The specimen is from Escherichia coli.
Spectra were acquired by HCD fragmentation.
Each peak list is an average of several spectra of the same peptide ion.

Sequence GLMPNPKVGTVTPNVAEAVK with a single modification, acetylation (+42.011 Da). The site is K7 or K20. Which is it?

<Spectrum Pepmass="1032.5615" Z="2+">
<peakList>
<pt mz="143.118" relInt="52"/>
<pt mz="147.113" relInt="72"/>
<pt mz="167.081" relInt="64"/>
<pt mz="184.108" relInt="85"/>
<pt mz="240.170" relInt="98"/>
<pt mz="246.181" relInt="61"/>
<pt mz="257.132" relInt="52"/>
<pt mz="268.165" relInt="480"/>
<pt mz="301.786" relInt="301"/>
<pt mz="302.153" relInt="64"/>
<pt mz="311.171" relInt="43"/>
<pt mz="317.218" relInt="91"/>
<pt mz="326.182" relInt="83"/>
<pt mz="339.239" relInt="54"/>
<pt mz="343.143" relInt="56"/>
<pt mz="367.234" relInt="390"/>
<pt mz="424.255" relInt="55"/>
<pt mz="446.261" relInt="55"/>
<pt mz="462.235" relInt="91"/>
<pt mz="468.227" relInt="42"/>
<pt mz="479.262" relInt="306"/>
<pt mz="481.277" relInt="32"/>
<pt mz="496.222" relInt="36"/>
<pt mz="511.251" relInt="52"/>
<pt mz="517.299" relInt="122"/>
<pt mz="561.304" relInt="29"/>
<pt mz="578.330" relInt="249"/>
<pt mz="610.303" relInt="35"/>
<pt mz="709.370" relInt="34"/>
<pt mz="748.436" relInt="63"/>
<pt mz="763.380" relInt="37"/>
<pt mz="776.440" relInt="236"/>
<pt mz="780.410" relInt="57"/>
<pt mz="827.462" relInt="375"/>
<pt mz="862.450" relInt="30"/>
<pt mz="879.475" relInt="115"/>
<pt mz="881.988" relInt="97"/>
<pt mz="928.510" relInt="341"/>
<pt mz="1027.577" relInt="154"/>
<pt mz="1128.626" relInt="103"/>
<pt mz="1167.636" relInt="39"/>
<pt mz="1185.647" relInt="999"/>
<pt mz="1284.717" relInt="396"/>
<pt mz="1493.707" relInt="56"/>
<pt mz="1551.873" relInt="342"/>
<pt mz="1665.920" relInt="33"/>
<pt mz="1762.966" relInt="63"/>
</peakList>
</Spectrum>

With the modification at K7, the peptide reads GLMPNPK[+42.0106]VGTVTPNVAEAVK. The site that agrees with y8 at 827.462, y12 at 1185.647 and y13 at 1284.717 is K7 and not K20.

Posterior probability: 0.99
Matched peaks: 1185.647 (y12) | 268.165 (int PK[+42.0106]) | 1284.717 (y13) | 367.234 (int PK[+42.0106]V) | 827.462 (y8) | 1551.873 (y15) | 928.510 (y9) | 479.262 (int PNPK[+42.0106]) | 578.330 (int PNPK[+42.0106]V) | 776.440 (y15^2) | 1027.577 (y10) | 517.299 (y5) | 879.475 (b8) | 1128.626 (y11) | 240.170 (int PK[+42.0106]-CO) | 881.988 (y17^2) | 317.218 (y3) | 147.113 (y1) | 302.153 (b3) | 1762.966 (y17) | 246.181 (y2) | 780.410 (b7) | 343.143 (int MPN) | 446.261 (y4) | 424.255 (int PK[+42.0106]VG) | 143.118 (a2) | 511.251 (int PNVAE) | 311.171 (int PNV) | 1167.636 (y12-H2O) | 763.380 (b7-NH3) | 496.222 (b5-NH3) | 610.303 (b6) | 1665.920 (y16) | 481.277 (int NPK[+42.0106]V) | 862.450 (b8-NH3)